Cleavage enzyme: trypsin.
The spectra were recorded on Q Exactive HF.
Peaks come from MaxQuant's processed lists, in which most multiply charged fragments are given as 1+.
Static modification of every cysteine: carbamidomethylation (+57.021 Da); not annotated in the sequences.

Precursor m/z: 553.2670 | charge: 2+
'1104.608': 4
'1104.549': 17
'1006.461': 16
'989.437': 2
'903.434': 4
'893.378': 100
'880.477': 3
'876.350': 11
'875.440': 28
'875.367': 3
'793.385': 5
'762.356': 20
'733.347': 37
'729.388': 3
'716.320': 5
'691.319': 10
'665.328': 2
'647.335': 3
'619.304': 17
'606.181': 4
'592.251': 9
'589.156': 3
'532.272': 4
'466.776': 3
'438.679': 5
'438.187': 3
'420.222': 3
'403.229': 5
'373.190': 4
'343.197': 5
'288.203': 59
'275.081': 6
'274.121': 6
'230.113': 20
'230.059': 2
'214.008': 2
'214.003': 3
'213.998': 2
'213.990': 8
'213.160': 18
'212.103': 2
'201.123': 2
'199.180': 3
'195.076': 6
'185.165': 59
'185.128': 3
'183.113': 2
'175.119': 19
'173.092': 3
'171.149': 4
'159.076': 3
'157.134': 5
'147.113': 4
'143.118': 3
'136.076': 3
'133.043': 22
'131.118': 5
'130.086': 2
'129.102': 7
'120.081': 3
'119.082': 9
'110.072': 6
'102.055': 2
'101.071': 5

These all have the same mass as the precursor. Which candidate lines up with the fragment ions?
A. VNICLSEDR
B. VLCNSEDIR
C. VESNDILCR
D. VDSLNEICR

VLCNSEDIR, listed as B. How many b and y ions does each candidate match? 3 for A, 10 for B, 2 for C and 3 for D.

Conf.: high
Fragment ions:
102.055: immonium E
133.043: immonium C(cam)
175.119: y1
185.165: a2
213.160: b2
274.121: int LC
275.081: int CN
288.203: y2
373.190: b3
403.229: y3
438.187: y7-H2O++
438.679: y7-NH3++
532.272: y4
619.304: y5
716.320: y6-NH3
733.347: y6
875.367: y7-H2O
876.350: y7-NH3
893.378: y7
989.437: y8-NH3
1006.461: y8